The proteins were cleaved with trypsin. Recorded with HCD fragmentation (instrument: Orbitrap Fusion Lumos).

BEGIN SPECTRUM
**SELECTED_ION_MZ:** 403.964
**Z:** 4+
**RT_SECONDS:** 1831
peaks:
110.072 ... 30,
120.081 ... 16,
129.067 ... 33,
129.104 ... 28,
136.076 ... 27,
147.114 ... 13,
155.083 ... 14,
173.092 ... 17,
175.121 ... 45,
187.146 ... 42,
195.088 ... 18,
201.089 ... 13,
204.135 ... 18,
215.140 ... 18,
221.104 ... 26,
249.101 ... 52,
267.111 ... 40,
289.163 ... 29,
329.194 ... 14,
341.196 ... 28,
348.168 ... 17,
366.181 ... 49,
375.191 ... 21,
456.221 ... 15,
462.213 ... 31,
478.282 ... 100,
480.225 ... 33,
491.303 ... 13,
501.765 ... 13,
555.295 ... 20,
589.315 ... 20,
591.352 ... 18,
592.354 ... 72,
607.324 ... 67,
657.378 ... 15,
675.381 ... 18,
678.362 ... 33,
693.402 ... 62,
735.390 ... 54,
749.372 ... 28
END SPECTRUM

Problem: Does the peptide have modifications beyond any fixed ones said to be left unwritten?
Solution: No, nothing to report.

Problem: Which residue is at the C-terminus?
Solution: Lysine (K).

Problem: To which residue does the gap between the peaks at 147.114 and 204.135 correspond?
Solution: The spacing of 57.021 matches glycine (G), whose residue mass is 57.021.

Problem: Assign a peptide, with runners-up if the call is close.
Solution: EHVNIGTIGHVDHGK - 99%

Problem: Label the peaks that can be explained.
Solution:
| m/z | ion |
|---|---|
| 110.072 | imm(H) |
| 129.104 | y1-H2O |
| 147.114 | y1 |
| 204.135 | y2 |
| 249.101 | b2-H2O |
| 267.111 | b2 |
| 341.196 | y3 |
| 348.168 | b3-H2O |
| 366.181 | b3 |
| 375.191 | y7++ |
| 456.221 | y4 |
| 462.213 | b4-H2O |
| 480.225 | b4 |
| 501.765 | y10-H2O++ |
| 555.295 | y5 |
| 749.372 | y7 |